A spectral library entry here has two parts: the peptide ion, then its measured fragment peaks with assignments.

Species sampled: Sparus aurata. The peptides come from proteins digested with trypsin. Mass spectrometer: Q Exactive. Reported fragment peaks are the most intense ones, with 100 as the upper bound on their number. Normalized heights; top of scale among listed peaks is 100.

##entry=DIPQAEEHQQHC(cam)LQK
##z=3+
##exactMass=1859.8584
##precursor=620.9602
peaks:
moz: 129.066; h: 16 | moz: 129.102; h: 19; id: y1-18 | moz: 130.086; h: 9; id: y1-17
moz: 141.102; h: 9 | moz: 144.405; h: 4 | moz: 145.097; h: 8
moz: 147.076; h: 5 | moz: 147.113; h: 15; id: y1 | moz: 155.081; h: 10
moz: 156.102; h: 8 | moz: 175.118; h: 7 | moz: 183.076; h: 4
moz: 198.123; h: 10 | moz: 201.114; h: 8 | moz: 201.123; h: 100; id: a2
moz: 213.160; h: 4 | moz: 225.097; h: 5 | moz: 226.118; h: 24
moz: 229.118; h: 7; id: b2 | moz: 239.114; h: 6 | moz: 242.149; h: 6
moz: 249.098; h: 19 | moz: 257.160; h: 9; id: y2-18 | moz: 258.144; h: 12; id: y2-17
moz: 266.124; h: 11 | moz: 267.109; h: 22 | moz: 275.171; h: 6; id: y2
moz: 283.031; h: 4 | moz: 284.135; h: 11 | moz: 297.156; h: 7; id: int(PQA)
moz: 317.181; h: 5 | moz: 318.120; h: 4 | moz: 367.172; h: 5
moz: 388.257; h: 5; id: y3 | moz: 395.166; h: 27; id: int(EHQ) | moz: 415.175; h: 6
moz: 432.202; h: 16 | moz: 439.248; h: 4 | moz: 442.245; h: 4
moz: 455.281; h: 4 | moz: 466.204; h: 16 | moz: 506.901; h: 5
moz: 533.241; h: 5 | moz: 537.243; h: 4 | moz: 539.246; h: 8
moz: 543.281; h: 4 | moz: 544.924; h: 24; id: y13(3+) | moz: 548.285; h: 13; id: y4
moz: 555.242; h: 6; id: int(PQAEE) | moz: 577.752; h: 4 | moz: 588.291; h: 36
moz: 602.766; h: 4 | moz: 604.284; h: 9; id: y9(2+) | moz: 610.256; h: 7
moz: 611.271; h: 4 | moz: 612.267; h: 6 | moz: 617.338; h: 4
moz: 623.255; h: 11 | moz: 631.271; h: 8 | moz: 653.373; h: 10
moz: 664.302; h: 5 | moz: 665.802; h: 6 | moz: 668.805; h: 5; id: y10(2+)
moz: 670.920; h: 4 | moz: 679.804; h: 5 | moz: 685.343; h: 9; id: y5
moz: 692.301; h: 8; id: int(PQAEEH) | moz: 703.319; h: 19 | moz: 704.323; h: 34; id: y11(2+)
moz: 709.288; h: 4 | moz: 713.348; h: 8 | moz: 743.829; h: 10
moz: 746.282; h: 4 | moz: 753.335; h: 5 | moz: 759.343; h: 8; id: y12-18(2+)
moz: 759.840; h: 23; id: y12-17(2+) | moz: 762.374; h: 4 | moz: 768.852; h: 7
moz: 774.352; h: 21 | moz: 791.333; h: 4 | moz: 797.385; h: 7
moz: 799.860; h: 5 | moz: 808.876; h: 5 | moz: 813.402; h: 8; id: y6
moz: 816.880; h: 31; id: y13(2+) | moz: 829.876; h: 9 | moz: 845.391; h: 29
moz: 848.356; h: 6 | moz: 850.192; h: 4 | moz: 860.365; h: 4
moz: 866.368; h: 5 | moz: 948.410; h: 6 | moz: 956.429; h: 7
moz: 973.447; h: 19 | moz: 1078.524; h: 7; id: y8 | moz: 1207.557; h: 4; id: y9
moz: 1239.687; h: 4 | moz: 1244.500; h: 5 | moz: 1407.651; h: 6; id: y11
moz: 1412.541; h: 4
ID confidence: 0.99